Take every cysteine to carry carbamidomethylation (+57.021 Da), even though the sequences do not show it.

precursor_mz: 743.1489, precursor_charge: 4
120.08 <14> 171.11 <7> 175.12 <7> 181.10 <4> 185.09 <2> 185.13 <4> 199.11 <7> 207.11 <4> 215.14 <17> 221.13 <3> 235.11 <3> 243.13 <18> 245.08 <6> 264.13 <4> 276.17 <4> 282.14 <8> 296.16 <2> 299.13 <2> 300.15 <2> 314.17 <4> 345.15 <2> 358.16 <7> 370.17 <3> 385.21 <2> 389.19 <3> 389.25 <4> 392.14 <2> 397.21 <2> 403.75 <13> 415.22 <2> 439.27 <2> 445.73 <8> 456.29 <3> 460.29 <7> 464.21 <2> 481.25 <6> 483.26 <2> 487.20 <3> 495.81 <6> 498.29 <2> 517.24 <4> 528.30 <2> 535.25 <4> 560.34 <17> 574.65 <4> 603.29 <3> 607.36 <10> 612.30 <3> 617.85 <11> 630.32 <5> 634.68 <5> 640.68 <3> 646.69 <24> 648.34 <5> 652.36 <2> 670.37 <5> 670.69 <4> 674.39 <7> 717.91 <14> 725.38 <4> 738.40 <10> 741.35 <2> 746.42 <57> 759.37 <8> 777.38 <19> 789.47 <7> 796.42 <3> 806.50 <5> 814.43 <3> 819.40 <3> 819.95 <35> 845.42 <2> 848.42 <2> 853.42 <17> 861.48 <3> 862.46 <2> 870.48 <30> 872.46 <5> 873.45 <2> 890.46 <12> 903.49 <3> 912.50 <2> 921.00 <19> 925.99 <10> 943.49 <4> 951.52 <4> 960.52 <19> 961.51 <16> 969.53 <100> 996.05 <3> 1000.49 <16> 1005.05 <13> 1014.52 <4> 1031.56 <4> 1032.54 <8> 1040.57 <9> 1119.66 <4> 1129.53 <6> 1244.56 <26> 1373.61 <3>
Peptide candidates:
  FSQTALELAAPTTFGSLDELAPPRPLAR 99%
Mods: none
Calculated mass: 2968.5658 Da
Error: +0.2 ppm
Explained intensity: 73%
Bonds covered: 21 of 27
Protein match: NUAK family SNF1-like kinase 2 (NUAK2, Q9H093)
Location: 508-535
Measured neutral mass: 2968.566 Da
Residues whose order the peaks leave open: F1-S2, Q3-T4, P22-R24, P25-A27
Annotation:
m/z 120.08: Imm-F
m/z 171.11: PT-28 internal
m/z 175.12: y1
m/z 181.10: PT-18 internal
m/z 185.13: AL internal
m/z 199.11: PT internal
m/z 207.11: a2
m/z 215.14: LE-28 internal
m/z 235.11: b2
m/z 243.13: LE internal
m/z 245.08: DE internal
m/z 282.14: PTT-18 internal
m/z 296.16: ALE-18 internal
m/z 300.15: PTT internal
m/z 314.17: ALE internal
m/z 345.15: b3-18
m/z 358.16: LDE internal
m/z 385.21: ELAA internal
m/z 403.75: y7^2
m/z 415.22: TALE internal
m/z 439.27: y8^2
m/z 456.29: y4
m/z 464.21: b4
m/z 495.81: y9^2
m/z 517.24: b5-18
m/z 535.25: b5
m/z 560.34: y10^2
m/z 617.85: y11^2
m/z 630.32: b6-18
m/z 646.69: y18^3
m/z 648.34: b6
m/z 670.37: y19^3
m/z 674.39: y12^2
m/z 717.91: y13^2
m/z 746.42: y14^2
m/z 759.37: b7-18
m/z 777.38: b7
m/z 789.47: y7-17
m/z 806.50: y7
m/z 819.95: y15^2
m/z 861.48: y16-18^2
m/z 862.46: a8
m/z 870.48: y16^2
m/z 872.46: b8-18
m/z 873.45: b8-17
m/z 890.46: b8
m/z 912.50: y26^3
m/z 921.00: y17^2
m/z 943.49: b9-18
m/z 960.52: y18-18^2
m/z 969.53: y18^2
m/z 1005.05: y19^2
m/z 1014.52: b10-18
m/z 1031.56: y20-18^2
m/z 1032.54: b10
m/z 1040.57: y20^2
m/z 1119.66: y10

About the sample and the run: Taxonomy: Homo sapiens. For digestion, trypsin was used. Peptides were fragmented with HCD.